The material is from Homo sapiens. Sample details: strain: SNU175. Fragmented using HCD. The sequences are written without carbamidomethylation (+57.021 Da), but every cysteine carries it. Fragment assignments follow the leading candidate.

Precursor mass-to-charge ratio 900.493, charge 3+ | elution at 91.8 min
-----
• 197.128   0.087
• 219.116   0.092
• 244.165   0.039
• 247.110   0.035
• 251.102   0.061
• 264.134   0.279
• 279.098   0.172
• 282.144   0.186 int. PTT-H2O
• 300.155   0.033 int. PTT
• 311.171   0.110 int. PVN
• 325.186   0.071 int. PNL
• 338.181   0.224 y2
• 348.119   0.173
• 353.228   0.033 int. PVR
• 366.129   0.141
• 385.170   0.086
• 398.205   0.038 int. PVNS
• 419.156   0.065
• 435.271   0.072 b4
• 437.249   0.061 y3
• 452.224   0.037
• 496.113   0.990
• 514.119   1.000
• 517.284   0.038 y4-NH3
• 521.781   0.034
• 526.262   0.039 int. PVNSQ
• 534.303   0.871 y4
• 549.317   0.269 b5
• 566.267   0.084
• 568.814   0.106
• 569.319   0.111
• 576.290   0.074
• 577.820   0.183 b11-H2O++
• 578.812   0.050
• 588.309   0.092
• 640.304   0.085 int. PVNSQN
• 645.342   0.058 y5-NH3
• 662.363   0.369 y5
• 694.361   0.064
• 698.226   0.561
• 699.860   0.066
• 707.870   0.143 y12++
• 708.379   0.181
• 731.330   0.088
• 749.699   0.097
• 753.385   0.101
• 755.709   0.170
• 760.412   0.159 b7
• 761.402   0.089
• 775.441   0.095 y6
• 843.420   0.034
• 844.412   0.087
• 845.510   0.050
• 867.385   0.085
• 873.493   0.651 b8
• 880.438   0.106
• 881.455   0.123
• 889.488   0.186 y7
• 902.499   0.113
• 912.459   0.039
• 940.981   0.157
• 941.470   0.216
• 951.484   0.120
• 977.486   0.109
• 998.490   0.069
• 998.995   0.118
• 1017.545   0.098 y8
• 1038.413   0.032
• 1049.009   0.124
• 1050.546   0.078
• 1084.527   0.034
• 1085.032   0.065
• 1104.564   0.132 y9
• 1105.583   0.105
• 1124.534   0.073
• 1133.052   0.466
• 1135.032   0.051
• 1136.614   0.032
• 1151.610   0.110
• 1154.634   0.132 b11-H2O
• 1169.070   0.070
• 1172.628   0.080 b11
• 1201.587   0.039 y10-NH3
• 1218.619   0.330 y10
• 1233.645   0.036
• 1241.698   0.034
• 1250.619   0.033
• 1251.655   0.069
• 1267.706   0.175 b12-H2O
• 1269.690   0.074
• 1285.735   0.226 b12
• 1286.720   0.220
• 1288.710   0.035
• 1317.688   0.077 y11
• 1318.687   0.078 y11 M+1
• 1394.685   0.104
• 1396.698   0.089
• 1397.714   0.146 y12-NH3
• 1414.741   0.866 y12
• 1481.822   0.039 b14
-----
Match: LAIHNPNLPTTLPVNSQNIQPVRY
Probability: 99%
Other contenders: none
Chemical formula: C121H195N35O35; Bond coverage: 16 of 23; Source protein: Krueppel-like factor 5 (KLF5, Q13887); Location: 336-359; Precursor neutral mass: 2698.457 Da; Order not fixed by the main ion series: L1-H4, P6-N7, P9-T11, R23-Y24